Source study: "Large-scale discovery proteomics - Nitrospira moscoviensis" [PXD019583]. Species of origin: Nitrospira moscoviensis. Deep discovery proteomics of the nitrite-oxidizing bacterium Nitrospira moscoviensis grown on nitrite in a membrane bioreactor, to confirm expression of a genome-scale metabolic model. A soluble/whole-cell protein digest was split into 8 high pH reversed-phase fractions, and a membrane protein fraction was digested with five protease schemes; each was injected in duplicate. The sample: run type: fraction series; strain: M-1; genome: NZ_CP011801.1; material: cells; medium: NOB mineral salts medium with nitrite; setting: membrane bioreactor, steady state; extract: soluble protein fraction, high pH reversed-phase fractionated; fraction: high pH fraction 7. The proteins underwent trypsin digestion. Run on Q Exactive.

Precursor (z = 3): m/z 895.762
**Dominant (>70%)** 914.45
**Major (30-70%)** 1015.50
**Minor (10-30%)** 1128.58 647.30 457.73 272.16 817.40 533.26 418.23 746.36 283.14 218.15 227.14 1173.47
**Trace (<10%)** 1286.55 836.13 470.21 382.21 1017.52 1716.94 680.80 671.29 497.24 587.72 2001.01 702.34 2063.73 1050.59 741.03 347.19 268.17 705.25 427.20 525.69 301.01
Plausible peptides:
* VATPANWKDGEDC[+57.0215]IITPAVNDAEAK: high
Molecular formula: C115H181N31O41S
Calculated mass: 2684.2752 Da
Backbone bonds with an ion: 11 of 24
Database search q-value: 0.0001
From protein: Peroxiredoxin (bcp3, A0A0K2GCR5)
Position in protein: 165-189
Order not fixed by the main ion series: V1-T3, P4-I14, A24-K25
Peak identities:
- y2, 218.15
- internal-PAV, 268.17
- b3, 272.16
- internal-PAN, 283.14
- y3, 347.19
- internal-PAVN, 382.21
- y4, 418.23
- y9²⁺, 457.73
- y5, 533.26
- y6, 647.30
- y7, 746.36
- y8, 817.40
- y9, 914.45
- y10, 1015.50
- y11, 1128.58